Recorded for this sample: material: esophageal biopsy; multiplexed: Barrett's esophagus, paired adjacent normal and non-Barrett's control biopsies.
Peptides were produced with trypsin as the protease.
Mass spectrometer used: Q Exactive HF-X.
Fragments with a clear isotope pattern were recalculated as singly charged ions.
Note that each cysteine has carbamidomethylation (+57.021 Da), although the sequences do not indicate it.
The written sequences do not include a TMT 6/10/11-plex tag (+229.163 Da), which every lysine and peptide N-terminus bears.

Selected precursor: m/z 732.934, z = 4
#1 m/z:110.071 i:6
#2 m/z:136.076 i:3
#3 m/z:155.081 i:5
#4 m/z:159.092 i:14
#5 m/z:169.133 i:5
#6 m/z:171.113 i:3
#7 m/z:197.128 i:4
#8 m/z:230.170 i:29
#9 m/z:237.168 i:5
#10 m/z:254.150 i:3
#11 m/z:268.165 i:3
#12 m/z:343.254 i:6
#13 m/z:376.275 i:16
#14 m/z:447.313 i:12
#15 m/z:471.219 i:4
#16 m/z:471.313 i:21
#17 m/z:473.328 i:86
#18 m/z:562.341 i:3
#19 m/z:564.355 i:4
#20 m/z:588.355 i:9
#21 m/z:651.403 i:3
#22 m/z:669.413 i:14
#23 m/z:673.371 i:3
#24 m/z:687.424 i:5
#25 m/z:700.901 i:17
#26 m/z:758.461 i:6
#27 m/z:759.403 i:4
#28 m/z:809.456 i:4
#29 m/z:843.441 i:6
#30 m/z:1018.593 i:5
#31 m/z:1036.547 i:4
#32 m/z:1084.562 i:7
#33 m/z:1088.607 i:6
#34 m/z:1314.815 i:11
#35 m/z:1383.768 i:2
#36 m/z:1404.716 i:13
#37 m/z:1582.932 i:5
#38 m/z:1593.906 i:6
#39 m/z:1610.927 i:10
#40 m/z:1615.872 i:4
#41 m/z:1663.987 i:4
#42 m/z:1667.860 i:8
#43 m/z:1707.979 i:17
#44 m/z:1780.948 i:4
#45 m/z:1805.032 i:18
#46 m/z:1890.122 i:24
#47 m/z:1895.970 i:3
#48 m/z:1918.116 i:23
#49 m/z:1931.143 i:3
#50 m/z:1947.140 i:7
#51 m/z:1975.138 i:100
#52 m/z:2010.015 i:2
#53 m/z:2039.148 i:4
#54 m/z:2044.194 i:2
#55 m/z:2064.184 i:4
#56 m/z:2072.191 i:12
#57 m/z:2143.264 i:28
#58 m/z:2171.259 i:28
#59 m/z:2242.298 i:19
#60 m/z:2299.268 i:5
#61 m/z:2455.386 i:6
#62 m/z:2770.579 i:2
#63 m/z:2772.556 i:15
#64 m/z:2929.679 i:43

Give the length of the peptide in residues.
It has 21 residues.

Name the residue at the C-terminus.
K, that is, lysine.

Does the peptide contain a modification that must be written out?
None to report.

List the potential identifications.
SQSKEPERPLPPLGPVAVDPK
Confidence in the match: secure

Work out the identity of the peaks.
m/z 155.081: GP internal
m/z 169.133: PV-CO internal
m/z 171.113: LG internal
m/z 197.128: PV internal
m/z 230.170: tag ion
m/z 237.168: y2 2+
m/z 254.150: GPV internal
m/z 268.165: PLG internal
m/z 376.275: y1
m/z 473.328: y2
m/z 588.355: y3
m/z 669.413: y4-H2O
m/z 687.424: y4
m/z 700.901: b8 2+
m/z 758.461: y5
m/z 1018.593: b5
m/z 1383.768: b8-NH3
m/z 1582.932: a10
m/z 1593.906: b10-NH3
m/z 1610.927: b10
m/z 1707.979: b11
m/z 1805.032: b12
m/z 1890.122: a13
m/z 1918.116: b13
m/z 1947.140: a14
m/z 1975.138: b14
m/z 2044.194: a15
m/z 2072.191: b15
m/z 2143.264: a16
m/z 2171.259: b16
m/z 2242.298: b17

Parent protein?
UPF0235 protein C15orf40 (C15orf40, Q8WUR7), residues 40 to 60.